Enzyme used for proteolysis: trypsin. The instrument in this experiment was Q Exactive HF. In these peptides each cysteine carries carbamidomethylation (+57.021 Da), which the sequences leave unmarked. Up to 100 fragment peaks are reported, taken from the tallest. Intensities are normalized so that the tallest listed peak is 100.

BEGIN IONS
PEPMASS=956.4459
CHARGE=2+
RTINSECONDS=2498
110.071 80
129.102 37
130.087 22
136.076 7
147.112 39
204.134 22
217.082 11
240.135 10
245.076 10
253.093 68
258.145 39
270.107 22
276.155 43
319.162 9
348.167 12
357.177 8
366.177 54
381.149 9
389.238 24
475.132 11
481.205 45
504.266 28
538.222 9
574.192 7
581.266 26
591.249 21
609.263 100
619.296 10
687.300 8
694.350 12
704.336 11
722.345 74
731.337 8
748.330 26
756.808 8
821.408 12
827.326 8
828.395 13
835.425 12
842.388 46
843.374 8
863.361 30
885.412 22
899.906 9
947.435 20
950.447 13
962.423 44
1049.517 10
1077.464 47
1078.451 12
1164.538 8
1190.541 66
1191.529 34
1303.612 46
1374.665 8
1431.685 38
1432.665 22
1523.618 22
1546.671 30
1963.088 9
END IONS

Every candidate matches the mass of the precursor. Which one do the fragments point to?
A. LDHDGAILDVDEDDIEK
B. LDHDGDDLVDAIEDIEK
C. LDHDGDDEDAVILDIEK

It's A: LDHDGAILDVDEDDIEK.

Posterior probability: 0.99
Annotated peaks:
ion	m/z
y1 +K	147.112
y2 +E	276.155
y3 +I	389.238
y4 +D	504.266
y5 +D	619.296
y6 +E	748.330
y7 +D	863.361
y8 +V	962.423
y9 +D	1077.464
y10 +L	1190.541
y11 +I	1303.612
y12 +A	1374.665
y13 +G	1431.685
y15^2 +HD	842.388
y16^2 +D	899.906
b3 +LDH	366.177
b4 +D	481.205
b5 +G	538.222
b6 +A	609.263
b7 +I	722.345
b8 +L	835.425
b9 +D	950.447
b10 +V	1049.517
b11 +D	1164.538
y1-H2O	129.102
y1-NH3	130.087
y2-H2O	258.145
b3-H2O	348.167
b6-H2O	591.249
b7-H2O	704.336
a6	581.266
a7	694.350
precursor-H2O^2	947.435
internal-DE-CO	217.082
internal-DE	245.076
internal-DH	253.093
internal-DGAI	357.177
internal-HDGA	381.149
internal-DEDD	475.132
H immonium	110.071